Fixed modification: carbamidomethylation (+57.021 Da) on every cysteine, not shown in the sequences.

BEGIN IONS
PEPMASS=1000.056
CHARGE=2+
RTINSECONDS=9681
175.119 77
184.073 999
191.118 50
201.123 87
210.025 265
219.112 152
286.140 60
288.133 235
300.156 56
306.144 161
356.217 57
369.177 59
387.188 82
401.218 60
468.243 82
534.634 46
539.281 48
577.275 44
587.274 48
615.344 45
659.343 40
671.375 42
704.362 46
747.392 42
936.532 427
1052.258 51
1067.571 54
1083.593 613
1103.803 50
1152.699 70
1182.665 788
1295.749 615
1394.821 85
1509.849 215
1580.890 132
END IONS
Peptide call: AFSLADVIVFPVIAYAFR
Confidence: 0.99
Chemical formula: C99H147N21O23; Monoisotopic mass: 1998.0979 Da; Backbone bonds with an ion: 10 of 17; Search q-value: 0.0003; Protein: Glutathione S-transferase A (GSTA, B9EM96); Species: Salmo salar; Order not fixed by the main ion series: A1-F2, P11-F17
Peak identities: 175.119: y1, 936.532: y8, 1083.593: y9, 1182.665: y10, 1295.749: y11, 1394.821: y12, 1509.849: y13, 1580.890: y14, 219.112: b2, 306.144: b3, 704.362: b7, 288.133: b3-H2O, 401.218: b4-H2O, 587.274: b6-H2O, 191.118: a2, 201.123: internal SL, 286.140: internal ADV, 300.156: internal LAD, 387.188: internal SLAD

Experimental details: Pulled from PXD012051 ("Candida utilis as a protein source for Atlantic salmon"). Biological source: Salmo salar. The sample: material: blood plasma. Enzyme used for proteolysis: trypsin. Data acquired on Q Exactive.